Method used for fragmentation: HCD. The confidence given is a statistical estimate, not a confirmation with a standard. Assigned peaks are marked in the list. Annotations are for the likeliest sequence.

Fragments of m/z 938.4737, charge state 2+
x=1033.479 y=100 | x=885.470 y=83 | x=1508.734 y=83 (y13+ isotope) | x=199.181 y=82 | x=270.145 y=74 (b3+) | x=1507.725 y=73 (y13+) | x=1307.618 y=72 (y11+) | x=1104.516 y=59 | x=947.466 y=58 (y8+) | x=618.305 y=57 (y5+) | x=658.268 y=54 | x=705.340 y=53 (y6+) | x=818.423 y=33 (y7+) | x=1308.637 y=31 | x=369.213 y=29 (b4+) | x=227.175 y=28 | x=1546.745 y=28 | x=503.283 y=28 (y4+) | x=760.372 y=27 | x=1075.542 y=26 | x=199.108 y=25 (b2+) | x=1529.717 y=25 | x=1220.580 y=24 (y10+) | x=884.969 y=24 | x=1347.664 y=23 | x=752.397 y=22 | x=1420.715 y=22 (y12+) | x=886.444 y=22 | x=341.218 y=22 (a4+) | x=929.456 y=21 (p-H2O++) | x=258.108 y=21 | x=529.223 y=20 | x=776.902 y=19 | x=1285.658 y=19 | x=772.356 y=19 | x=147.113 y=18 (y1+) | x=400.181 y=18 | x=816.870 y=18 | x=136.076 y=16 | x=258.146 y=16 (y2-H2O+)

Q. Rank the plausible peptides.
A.
* TPAVSISC[+57.0215]LELSN[+0.9840]NLEK, probability 0.95

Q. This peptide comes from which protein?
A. Proton-coupled zinc antiporter SLC30A1 (SLC30A1, Q9Y6M5), residues 462 to 478.

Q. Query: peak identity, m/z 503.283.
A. m/z 503.283 represents y4+, namely the last 4 residues (NLEK), charge 1+.

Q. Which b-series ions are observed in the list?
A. b2, b3 and b4.

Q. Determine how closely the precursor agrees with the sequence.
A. The m/z should be 938.4720 in theory, so the error is +1.8 ppm.